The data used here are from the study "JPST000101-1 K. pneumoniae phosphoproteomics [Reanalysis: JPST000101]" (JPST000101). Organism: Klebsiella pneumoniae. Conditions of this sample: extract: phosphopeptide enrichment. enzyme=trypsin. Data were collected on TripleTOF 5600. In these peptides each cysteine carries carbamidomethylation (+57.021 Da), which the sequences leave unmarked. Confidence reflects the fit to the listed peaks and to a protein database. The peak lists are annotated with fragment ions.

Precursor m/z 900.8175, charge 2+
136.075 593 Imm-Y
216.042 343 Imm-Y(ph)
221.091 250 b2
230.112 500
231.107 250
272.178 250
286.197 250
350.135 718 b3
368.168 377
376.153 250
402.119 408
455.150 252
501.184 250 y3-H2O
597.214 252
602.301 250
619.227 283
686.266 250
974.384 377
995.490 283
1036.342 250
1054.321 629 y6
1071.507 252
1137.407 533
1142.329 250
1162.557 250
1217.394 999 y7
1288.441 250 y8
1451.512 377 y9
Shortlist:
#1 YGEYAYYEY[+79.9663]EY[+79.9663]K: 35%
#2 YGEYAYY[+79.9663]EYEY[+79.9663]K: 35%
#3 YGEYAYY[+79.9663]EY[+79.9663]EYK: 20%
Precursor neutral mass: 1799.620 Da